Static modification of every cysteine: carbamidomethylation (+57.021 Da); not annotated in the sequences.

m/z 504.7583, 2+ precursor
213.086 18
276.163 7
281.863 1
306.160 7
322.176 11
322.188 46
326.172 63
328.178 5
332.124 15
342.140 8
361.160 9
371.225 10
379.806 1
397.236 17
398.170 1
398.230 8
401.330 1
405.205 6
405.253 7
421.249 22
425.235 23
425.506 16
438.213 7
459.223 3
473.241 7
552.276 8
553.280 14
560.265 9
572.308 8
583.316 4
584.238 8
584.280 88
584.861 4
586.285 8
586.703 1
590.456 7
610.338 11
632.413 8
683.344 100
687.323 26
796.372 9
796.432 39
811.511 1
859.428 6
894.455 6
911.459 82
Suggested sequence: PDLVFDFR
Match confidence: 50%
Could also be: PDIVFDFR (50%)
The sequence fits with Ile and with Leu.
Measured neutral mass: 1007.502 Da
Fragment ions, taking the likeliest candidate: y(2) at 322.188, y(4) at 584.280, y(5) at 683.344, y(6) at 796.432, y(7) at 911.459, b(2) at 213.086, b(3) at 326.172, b(4) at 425.235, b(5) at 572.308, b(6) at 687.323

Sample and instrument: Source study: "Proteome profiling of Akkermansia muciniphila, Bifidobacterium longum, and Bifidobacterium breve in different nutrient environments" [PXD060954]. The sample originates from Akkermansia muciniphila ATCC BAA-835. Conditions of this sample: strain: ATCC BAA-835; treatment: monoculture; medium: BHI base medium; material: cell pellet; time: 24 h. Cleaved with trypsin. Instrument = timsTOF Pro.